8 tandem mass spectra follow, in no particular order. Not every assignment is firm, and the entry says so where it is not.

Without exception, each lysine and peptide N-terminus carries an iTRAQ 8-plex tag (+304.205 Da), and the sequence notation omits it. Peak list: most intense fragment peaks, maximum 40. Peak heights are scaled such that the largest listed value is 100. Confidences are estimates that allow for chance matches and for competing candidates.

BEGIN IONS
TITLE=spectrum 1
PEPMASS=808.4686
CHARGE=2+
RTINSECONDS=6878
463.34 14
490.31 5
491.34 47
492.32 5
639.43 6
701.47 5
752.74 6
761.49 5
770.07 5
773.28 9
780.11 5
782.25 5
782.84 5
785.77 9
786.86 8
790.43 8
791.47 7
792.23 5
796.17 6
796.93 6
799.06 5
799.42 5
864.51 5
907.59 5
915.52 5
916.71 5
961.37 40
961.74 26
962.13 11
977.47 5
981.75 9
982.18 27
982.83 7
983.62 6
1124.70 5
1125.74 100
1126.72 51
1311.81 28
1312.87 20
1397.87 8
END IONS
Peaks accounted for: 463.34 [a1] | 491.34 [b1] | 492.32 [b1 isotope] | 639.43 [y3] | 701.47 [b3] | 864.51 [b4] | 915.52 [y5] | 977.47 [b5] | 1125.74 [y7] | 1126.72 [y7 isotope]
Peptide: WPLYLSTK, probable
Mods: only the fixed ones
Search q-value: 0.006
Residues the ladder does not order: P2-L3, S6-K8

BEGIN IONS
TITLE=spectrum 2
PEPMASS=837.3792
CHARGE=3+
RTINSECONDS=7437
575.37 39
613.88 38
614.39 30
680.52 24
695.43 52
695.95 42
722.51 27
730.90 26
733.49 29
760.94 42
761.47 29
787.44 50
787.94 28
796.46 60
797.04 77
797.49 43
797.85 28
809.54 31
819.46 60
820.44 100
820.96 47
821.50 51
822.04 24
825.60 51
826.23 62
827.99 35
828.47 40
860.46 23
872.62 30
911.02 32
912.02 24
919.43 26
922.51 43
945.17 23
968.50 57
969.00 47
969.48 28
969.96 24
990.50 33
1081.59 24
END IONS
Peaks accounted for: 575.37 [y5] | 613.88 [b9++] | 695.43 [b10++] | 760.94 [b11++] | 796.46 [b12++] | 860.46 [b13++] | 911.02 [b14++] | 919.43 [y8] | 968.50 [b15++] | 990.50 [y9] | 1081.59 [b17++]
Peptide: GHLDAELDAYMAQTDPETND, probable
Mods: only the fixed ones
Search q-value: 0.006
Residues the ladder does not order: G1-A9, P16-E17, T18-D20

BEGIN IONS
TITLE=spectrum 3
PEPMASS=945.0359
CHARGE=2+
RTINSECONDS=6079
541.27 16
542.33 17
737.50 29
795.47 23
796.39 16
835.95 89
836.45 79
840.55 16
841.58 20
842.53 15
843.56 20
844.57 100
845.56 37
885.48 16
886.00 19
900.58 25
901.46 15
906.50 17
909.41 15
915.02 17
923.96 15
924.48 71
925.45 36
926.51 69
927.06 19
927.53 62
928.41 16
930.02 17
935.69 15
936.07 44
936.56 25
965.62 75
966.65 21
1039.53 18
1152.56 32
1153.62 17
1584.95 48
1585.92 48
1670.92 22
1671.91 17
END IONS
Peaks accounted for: 737.50 [b1] | 795.47 [y6] | 906.50 [y7-H2O] | 924.48 [y7] | 925.45 [y7 isotope] | 936.07 [precursor-H2O++] | 965.62 [b3] | 966.65 [b3 isotope] | 1039.53 [y8] | 1152.56 [y9] | 1153.62 [y9 isotope]
Peptide: KLDELYGTWR, probable
Mods: only the fixed ones
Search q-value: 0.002
Residues the ladder does not order: L5-R10

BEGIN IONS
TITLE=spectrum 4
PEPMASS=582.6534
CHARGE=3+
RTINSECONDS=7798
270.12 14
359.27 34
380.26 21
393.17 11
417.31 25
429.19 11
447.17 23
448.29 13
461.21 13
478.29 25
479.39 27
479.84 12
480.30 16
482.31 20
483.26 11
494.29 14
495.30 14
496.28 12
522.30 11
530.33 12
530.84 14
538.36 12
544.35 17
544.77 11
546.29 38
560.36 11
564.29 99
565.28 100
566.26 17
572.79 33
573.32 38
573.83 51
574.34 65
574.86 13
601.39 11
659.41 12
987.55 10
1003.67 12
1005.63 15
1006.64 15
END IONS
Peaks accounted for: 270.12 [y2-H2O] | 417.31 [y3] | 479.84 [b6++] | 494.29 [y8++] | 544.35 [b7++] | 546.29 [y4] | 659.41 [y5] | 987.55 [y8]
Peptide: NNLLQAELEELR, probable
Mods: only the fixed ones
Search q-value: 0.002
Residues the ladder does not order: N1-L4, Q5-A6, E10-R12

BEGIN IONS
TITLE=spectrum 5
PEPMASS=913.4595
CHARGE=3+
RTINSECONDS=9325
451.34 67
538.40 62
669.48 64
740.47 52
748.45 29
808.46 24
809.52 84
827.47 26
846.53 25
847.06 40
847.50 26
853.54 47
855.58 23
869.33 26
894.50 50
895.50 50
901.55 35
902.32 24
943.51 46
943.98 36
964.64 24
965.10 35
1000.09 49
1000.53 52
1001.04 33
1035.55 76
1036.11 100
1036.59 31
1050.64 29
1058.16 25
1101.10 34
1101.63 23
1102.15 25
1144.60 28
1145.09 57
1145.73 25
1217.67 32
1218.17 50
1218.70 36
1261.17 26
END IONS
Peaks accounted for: 451.34 [y1] | 538.40 [y2] | 669.48 [y3] | 740.47 [y4] | 748.45 [b12-H2O++] | 827.47 [b14-H2O++] | 853.54 [y5] | 943.51 [b16++] | 1000.09 [b17++] | 1035.55 [b18++] | 1050.64 [b7] | 1101.10 [b19++] | 1144.60 [b20++]
Peptide: NAVSQFVSSMSASADVLAMSK, probable
Mods: only the fixed ones
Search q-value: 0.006
Residues the ladder does not order: N1-V7, S8-V16

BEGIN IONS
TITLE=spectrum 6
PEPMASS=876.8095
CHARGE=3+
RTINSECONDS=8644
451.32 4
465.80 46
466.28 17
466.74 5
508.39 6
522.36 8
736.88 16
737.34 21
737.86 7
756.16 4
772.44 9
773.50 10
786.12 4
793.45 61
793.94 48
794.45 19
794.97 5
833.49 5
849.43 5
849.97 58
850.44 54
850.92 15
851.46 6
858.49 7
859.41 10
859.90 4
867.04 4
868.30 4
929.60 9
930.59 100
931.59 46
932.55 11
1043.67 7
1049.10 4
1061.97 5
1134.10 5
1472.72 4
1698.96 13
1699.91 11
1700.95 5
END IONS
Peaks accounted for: 451.32 [y1] | 465.80 [y6++] | 508.39 [y2] | 522.36 [y7++] | 737.34 [b10++] | 793.45 [b11++] | 833.49 [y5] | 849.97 [b12++] | 930.59 [y6] | 931.59 [y6 isotope] | 1043.67 [y7] | 1472.72 [b10] | 1698.96 [b12] | 1699.91 [b12 isotope]
Peptide: ALYLSDNDFEILPPDIGK, probable
Mods: only the fixed ones
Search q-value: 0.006
Residues the ladder does not order: A1-E10, P14-I16

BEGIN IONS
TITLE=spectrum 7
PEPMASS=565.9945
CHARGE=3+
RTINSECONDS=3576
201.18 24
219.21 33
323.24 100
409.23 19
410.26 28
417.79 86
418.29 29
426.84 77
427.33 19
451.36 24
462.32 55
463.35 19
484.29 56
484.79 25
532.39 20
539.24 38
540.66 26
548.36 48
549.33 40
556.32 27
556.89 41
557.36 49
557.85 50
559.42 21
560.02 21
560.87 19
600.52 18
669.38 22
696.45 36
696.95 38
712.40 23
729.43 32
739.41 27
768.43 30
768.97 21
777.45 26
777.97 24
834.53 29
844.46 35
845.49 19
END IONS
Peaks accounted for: 426.84 [b2++] | 484.29 [b3++] | 560.02 [precursor-H2O+++] | 600.52 [y5] | 712.40 [b7++ or y6-NH3] | 729.43 [y6] | 834.53 [b2-H2O] | 844.46 [y7] | 845.49 [y7 isotope]
Peptide: KDDEVQVVR, possible

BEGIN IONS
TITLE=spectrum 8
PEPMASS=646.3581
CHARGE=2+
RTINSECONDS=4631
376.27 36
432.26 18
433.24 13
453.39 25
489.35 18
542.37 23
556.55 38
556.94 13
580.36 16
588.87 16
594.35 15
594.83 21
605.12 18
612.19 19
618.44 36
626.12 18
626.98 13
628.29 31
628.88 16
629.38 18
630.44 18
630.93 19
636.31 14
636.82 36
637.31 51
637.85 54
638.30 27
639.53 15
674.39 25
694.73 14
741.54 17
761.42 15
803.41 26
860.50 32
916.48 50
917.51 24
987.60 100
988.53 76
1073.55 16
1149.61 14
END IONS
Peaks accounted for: 376.27 [b1] | 432.26 [y3] | 489.35 [b2] | 618.44 [b3] | 637.85 [precursor-H2O++] | 674.39 [y5] | 803.41 [y6] | 860.50 [b5] | 916.48 [y7] | 917.51 [y7 isotope]
Peptide: ALELEQER, likely

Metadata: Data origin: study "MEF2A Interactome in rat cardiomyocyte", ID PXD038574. The analysed material came from Rattus norvegicus. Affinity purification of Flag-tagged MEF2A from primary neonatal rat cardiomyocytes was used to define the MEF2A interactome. The sample: strain: Sprague Dawley; material: primary neonatal cardiomyocytes; treatment: anti-Flag immunoprecipitation; medium: DMEM/F12 with 10% fetal bovine serum; mixed conditions: 3 Flag-MEF2A transfected and 3 non-transfected control IPs. Proteins were cut into peptides with trypsin. Instrument used: Orbitrap Fusion. Fragmentation used: CID. Fragments were measured at unit resolution, so match them within 0.5 m/z.